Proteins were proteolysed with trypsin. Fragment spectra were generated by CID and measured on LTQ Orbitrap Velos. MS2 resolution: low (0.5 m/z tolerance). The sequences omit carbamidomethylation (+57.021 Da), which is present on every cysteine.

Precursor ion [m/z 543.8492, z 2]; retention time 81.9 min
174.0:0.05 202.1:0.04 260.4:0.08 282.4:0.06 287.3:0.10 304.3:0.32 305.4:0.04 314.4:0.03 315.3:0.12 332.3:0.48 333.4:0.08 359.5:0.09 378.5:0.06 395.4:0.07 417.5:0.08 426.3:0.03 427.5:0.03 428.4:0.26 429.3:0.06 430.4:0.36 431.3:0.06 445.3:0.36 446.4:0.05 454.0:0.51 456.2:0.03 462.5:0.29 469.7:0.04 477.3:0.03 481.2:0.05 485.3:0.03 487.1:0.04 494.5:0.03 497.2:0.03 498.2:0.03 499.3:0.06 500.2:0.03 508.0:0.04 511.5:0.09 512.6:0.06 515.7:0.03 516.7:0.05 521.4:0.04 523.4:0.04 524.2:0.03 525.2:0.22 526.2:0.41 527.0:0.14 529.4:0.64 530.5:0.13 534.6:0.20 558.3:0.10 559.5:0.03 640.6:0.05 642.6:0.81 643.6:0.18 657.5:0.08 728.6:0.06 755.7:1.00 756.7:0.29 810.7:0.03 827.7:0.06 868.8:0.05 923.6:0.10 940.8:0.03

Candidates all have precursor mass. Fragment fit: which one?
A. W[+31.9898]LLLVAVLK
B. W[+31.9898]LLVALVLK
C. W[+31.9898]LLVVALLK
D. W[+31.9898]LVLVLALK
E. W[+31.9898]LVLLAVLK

W[+31.9898]LLLVAVLK, listed as A. Series b and y, matched ions: 15 for A, 11 for B, 10 for C, 10 for D and 12 for E.

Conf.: 0.90
Interpreted peaks:
y(2)+	260.4
a(2)+	304.3
b(2)-H2O+	314.4
b(2)-NH3+	315.3
b(2)+	332.3
y(3)+	359.5
b(3)-NH3+	428.4
b(3)-NH3+ 13C	429.3
y(4)+	430.4
y(4)+ 13C	431.3
b(3)+	445.3
b(3)+ 13C	446.4
y(5)-H2O+	511.5
y(5)+	529.4
y(5)+ 13C	530.5
b(4)+	558.3
b(4)+ 13C	559.5
y(6)+	642.6
y(6)+ 13C	643.6
b(5)+	657.5
b(6)+	728.6
y(7)+	755.7
y(7)+ 13C	756.7
b(7)+	827.7
y(8)+	868.8
b(8)+	940.8